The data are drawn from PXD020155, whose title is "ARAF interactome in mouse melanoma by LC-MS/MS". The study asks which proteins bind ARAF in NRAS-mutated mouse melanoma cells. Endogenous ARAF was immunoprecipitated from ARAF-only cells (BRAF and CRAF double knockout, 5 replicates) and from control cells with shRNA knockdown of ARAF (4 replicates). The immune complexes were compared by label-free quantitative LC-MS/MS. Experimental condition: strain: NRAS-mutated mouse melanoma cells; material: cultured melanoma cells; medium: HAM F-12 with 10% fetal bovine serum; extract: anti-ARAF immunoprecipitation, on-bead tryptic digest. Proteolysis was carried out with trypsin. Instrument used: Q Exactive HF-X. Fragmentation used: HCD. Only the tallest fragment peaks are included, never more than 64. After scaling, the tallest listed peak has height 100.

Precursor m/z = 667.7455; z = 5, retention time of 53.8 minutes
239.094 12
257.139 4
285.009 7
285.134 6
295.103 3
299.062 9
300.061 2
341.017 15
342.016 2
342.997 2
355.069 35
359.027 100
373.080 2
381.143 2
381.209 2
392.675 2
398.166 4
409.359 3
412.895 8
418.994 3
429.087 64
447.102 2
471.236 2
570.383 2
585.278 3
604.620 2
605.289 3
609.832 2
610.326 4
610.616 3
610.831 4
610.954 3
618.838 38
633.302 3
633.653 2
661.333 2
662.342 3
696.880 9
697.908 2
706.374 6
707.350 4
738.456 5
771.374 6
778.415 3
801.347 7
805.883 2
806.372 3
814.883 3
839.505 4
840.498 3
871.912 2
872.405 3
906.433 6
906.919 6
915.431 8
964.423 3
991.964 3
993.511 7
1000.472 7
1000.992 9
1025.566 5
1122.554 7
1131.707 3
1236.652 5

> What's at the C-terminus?
Arginine, i.e. R.

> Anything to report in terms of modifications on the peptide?
No, there is none to report.

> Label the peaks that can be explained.
257.139 a2; 285.134 b2; 398.166 internal PNGE; 412.895 y12^3+; 471.236 b4; 570.383 y5; 585.278 b5; 609.832 y12-H2O^2+; 610.326 y12-NH3^2+; 610.616 b16^3+; 610.831 y12-NH3^2+ iso1; 610.954 b16^3+ iso1; 618.838 y12^2+; 696.880 y14^2+; 707.350 b12^2+; 738.456 y7; 771.374 b13^2+; 801.347 b7; 805.883 b14-H2O^2+; 806.372 b14-NH3^2+; 814.883 b14^2+; 839.505 y8; 871.912 b15^2+; 906.433 b16-H2O^2+; 906.919 b16-NH3^2+; 915.431 b16^2+; 964.423 b8; 991.964 b18-NH3^2+; 1000.472 b18^2+; 1025.566 y10; 1236.652 y12

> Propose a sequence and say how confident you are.
HFSVNTDYPRPVQSNSLGVPNGETAPPLKGR
Assignment confidence: 99%

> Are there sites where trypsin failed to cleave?
Yes: after K29 (1 in all).